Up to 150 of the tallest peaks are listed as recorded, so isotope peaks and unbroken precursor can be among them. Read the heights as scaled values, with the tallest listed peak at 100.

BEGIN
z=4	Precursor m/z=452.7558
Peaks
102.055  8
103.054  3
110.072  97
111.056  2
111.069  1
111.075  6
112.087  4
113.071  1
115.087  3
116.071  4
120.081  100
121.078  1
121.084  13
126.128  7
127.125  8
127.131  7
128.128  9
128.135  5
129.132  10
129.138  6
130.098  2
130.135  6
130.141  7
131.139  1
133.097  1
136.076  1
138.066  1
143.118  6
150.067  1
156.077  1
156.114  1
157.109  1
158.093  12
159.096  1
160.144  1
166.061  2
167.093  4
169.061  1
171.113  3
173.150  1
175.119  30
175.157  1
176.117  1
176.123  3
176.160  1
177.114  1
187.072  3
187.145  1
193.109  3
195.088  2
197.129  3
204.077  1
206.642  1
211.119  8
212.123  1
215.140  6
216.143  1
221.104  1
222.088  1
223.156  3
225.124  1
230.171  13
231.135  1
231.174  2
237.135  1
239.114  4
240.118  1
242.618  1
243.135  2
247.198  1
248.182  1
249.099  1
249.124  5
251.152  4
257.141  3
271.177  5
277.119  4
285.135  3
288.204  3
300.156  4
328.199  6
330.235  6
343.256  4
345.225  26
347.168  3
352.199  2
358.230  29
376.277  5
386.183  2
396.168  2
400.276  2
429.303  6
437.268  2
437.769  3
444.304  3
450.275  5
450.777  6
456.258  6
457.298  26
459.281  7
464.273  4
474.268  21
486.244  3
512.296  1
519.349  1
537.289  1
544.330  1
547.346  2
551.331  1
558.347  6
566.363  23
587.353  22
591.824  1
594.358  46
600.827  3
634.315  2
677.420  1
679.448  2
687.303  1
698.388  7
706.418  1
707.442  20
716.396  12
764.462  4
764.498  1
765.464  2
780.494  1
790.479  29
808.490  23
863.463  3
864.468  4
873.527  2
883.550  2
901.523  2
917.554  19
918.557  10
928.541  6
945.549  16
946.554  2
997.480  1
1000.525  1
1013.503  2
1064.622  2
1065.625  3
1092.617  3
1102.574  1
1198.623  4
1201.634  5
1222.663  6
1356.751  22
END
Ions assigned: 120.08 (imm. F), 110.07 (imm. H), 594.36 (b3), 175.12 (y1), 790.48 (b5-H2O), 358.23 (b1), 457.30 (b2), 345.23 (y3), 566.36 (a3), 808.49 (b5), 587.35 (y5), 474.27 (y4), 707.44 (b4), 917.55 (a6), 945.55 (b6), 121.08 (imm. F M+1), 230.17 (whole tag), 158.09 (y1-NH3), 716.40 (y6), 129.13 (reporter), 918.56 (a6 M+1), 128.13 (reporter), 102.06 (imm. E), 211.12 (internal TH-CO), 127.13 (reporter), 127.13 (reporter), 130.14 (reporter), 126.13 (reporter), 698.39 (y6-H2O), 129.14 (reporter), 143.12 (internal GL-CO), 111.08 (imm. H M+1), 130.14 (reporter), 429.30 (a2), 328.20 (y3-NH3), 330.24 (a1), 215.14 (internal LT), 456.26 (y4-H2O), 128.14 (reporter), 249.12 (internal FE-CO), 271.18 (y2-NH3), 251.15 (internal HL), 464.27 (b6-H2O^2), 112.09 (imm. R-NH3), 239.11 (internal TH), 277.12 (internal FE), 300.16 (internal LEG), 257.14 (internal HF-CO), 187.07 (internal EG), 176.12 (y1 M+1), 863.46 (y7), 288.20 (y2), 285.14 (internal HF), 197.13 (internal LT-H2O), 223.16 (internal HL-CO), 171.11 (internal GL), 1092.62 (b7), 679.45 (a4), 352.20 (internal HLT), 243.14 (internal EL), 231.17 (whole tag M+1), 946.55 (b6 M+1), 1064.62 (a7), 386.18 (internal THF), 780.49 (a5), 221.10 (internal TH-H2O), 1000.53 (y8), 187.15 (internal LT-CO), 157.11 (y1-H2O), 216.14 (internal LT M+1), 237.14 (internal VH), 225.12 (internal EL-H2O), 159.10 (y1-NH3 M+1), 131.14 (reporter), 212.12 (internal TH-CO M+1), 240.12 (internal TH M+1), 169.06 (internal EG-H2O)
Putative peptide: (+229.16)-QVHLTHFELEGLR (99%)
Mods: a TMT 6/10/11-plex tag on the N-terminus; Molecular formula: C79[13C]4H131N22[15N]O22; Theoretical neutral mass: 1806.9944 Da; Precursor mass error: -0.1 ppm; Bond coverage: 12 of 12; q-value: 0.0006; Protein match: Lysine-specific demethylase 2A (KDM2A, Q9Y2K7); Position in protein: 450-462; Order not shown by the fragments: none

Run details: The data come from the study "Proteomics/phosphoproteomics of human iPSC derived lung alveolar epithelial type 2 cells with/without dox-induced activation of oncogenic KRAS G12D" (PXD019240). Sample from Homo sapiens. Sample conditions: strain: iPSC line with NKX2-1 GFP and SFTPC tdTomato reporters; material: iPSC-derived alveolar epithelial type 2 cells; genotype: doxycycline-inducible KRAS G12D in AAVS1; extract: whole proteome; tmt mix: doxycycline vs vehicle. The protease used was trypsin. Instrument | Q Exactive HF-X. These are deconvoluted peaks, so an ion of higher charge, the precursor included, can appear at its 1+ m/z.